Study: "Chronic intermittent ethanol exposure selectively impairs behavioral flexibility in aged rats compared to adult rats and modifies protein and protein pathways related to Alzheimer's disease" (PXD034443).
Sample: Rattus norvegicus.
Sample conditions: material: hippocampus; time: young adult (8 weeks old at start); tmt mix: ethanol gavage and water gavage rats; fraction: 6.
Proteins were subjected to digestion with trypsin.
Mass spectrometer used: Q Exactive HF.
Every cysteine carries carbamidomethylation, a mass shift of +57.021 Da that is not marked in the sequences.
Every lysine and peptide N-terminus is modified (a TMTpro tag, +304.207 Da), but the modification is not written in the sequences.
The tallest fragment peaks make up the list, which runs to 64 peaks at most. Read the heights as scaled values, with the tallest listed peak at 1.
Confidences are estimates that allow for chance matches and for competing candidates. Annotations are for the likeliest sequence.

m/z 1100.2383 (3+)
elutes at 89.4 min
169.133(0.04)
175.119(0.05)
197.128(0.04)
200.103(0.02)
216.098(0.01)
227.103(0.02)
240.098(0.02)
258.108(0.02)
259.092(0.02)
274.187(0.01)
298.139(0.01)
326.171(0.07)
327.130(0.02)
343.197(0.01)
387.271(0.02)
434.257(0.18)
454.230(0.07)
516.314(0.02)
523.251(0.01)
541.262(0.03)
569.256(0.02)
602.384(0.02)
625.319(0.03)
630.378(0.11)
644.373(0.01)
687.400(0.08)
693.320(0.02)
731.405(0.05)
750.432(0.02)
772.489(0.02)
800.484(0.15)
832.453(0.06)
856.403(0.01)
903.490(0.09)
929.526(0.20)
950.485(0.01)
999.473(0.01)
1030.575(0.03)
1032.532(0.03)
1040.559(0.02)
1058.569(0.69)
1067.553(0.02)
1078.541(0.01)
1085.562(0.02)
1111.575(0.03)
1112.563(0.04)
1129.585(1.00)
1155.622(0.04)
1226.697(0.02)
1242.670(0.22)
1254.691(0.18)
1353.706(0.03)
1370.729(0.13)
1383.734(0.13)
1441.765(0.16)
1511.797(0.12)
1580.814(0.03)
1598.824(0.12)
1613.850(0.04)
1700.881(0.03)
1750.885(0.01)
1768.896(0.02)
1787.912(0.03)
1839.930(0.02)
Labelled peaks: [(175.12, "y(1)"), (274.19, "y(2)"), (387.27, "y(3)"), (516.31, "y(4)"), (644.37, "y(5)"), (731.41, "y(6)"), (832.45, "y(7)"), (903.49, "y(8)"), (1032.53, "y(9)"), (1129.59, "y(10)"), (1242.67, "y(11)"), (1370.73, "y(12)"), (1441.77, "y(13)"), (1613.85, "y(15)"), (1700.88, "y(16)"), (1787.91, "y(17)"), (434.26, "b(1)"), (630.38, "b(3)"), (687.40, "b(4)"), (800.48, "b(5)"), (929.53, "b(6)"), (1058.57, "b(7)"), (1155.62, "b(8)"), (1254.69, "b(9)"), (1383.73, "b(10)"), (1511.80, "b(11)"), (1598.82, "b(12)"), (1111.58, "y(10)-H2O"), (1112.56, "y(10)-NH3"), (1353.71, "y(12)-NH3"), (1040.56, "b(7)-H2O"), (1580.81, "b(12)-H2O"), (1768.90, "b(14)-H2O"), (1839.93, "b(15)-H2O"), (602.38, "a(3)"), (772.49, "a(5)"), (1030.58, "a(7)"), (1226.70, "a(9)"), (169.13, "internal-PV-CO"), (197.13, "internal-PV"), (200.10, "internal-AQ"), (216.10, "internal-QS"), (227.10, "internal-EP"), (240.10, "internal-EQ-H2O"), (258.11, "internal-EQ"), (259.09, "internal-EE"), (298.14, "internal-PEA"), (326.17, "internal-EPV"), (454.23, "internal-PVEQ"), (541.26, "internal-PVEQS"), (625.32, "internal-PVGLEE")]
Plausible peptides: {"EPVGLEEPVEQSSTAAQLPEATSQELVR": "very strong"}
Monoisotopic mass: 3297.6901 Da | Mass error: +0.9 ppm | Cleavages seen: 25 of 27 | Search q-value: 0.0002 | Protein's organism: Rattus norvegicus | Residues whose order the peaks leave open: P2-V3, T14-A15